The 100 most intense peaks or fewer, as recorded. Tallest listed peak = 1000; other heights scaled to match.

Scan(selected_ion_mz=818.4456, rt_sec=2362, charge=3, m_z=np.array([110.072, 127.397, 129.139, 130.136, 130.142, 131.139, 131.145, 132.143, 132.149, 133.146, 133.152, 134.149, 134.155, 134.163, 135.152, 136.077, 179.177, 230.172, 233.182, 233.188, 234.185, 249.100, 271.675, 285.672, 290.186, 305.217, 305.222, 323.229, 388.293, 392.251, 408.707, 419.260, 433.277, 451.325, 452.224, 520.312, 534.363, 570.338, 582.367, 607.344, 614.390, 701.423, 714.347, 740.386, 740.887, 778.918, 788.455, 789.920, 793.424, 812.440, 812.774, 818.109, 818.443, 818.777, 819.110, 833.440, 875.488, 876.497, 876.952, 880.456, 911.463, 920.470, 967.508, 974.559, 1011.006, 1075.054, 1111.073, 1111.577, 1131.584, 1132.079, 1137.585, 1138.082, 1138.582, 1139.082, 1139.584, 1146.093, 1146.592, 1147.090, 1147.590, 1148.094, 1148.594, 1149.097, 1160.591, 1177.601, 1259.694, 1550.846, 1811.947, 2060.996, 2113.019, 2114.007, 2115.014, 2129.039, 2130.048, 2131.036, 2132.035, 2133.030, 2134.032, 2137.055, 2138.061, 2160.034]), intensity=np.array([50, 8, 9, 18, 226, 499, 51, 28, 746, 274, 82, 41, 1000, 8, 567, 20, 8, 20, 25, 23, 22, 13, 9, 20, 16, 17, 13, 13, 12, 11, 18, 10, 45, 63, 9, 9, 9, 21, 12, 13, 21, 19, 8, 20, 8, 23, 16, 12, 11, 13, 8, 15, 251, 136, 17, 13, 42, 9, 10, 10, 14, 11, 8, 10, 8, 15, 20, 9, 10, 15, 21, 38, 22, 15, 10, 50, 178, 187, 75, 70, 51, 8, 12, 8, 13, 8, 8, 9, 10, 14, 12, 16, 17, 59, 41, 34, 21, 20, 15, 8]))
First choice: [TMTpro]-SQSWSR[Methyl]GSPSTVSSSYK[TMTpro]
Assignment confidence: 0.90
Calculated monoisotopic mass: 2452.2843 Da
Intensity explained: 74%
Backbone bonds with an ion: 12 of 16
Protein: Neurofilament medium polypeptide (Nefm, P08553)
Observed mass: 2452.315 Da
Residues whose order the peaks leave open: R6-S8, P9-T11
Interpreted peaks: 451.33 is y1+ | 614.39 is y2+ | 701.42 is y3+ | 788.46 is y4+ | 875.49 is y5+ | 974.56 is y6+ | 1259.69 is y9+ | 967.51 is y15++ | 392.25 is b1+ | 520.31 is b2+ | 607.34 is b3+ | 793.42 is b4+ | 880.46 is b5+ | 740.39 is b11++ | 789.92 is b12++ | 833.44 is b13++ | 876.95 is b14++ | 920.47 is b15++ | 778.92 is y12-NH3++ | 1177.60 is b8-NH3+ | 911.46 is b15-H2O++ | 812.44 is parent-H2O+++ | 818.44 is parent+++ | 136.08 is immonium Y | 305.22 is intact tag | 129.14 is tag reporter | 130.14 is tag reporter | 130.14 is tag reporter | 131.14 is tag reporter | 131.15 is tag reporter | 132.14 is tag reporter | 132.15 is tag reporter | 133.15 is tag reporter | 133.15 is tag reporter | 134.15 is tag reporter | 134.16 is tag reporter | 135.15 is tag reporter | 740.89 is b11++ isotope | 812.77 is parent-H2O+++ isotope | 818.78 is parent+++ isotope | 819.11 is parent+++ 2nd isotope | 876.50 is y5+ isotope

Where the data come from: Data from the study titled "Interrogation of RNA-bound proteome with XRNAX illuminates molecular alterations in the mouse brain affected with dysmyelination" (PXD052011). The sample material stems from Mus musculus. Conditions of this sample: material: whole brain. Enzyme: trypsin. Instrument and fragmentation method: Q Exactive HF-X, HCD.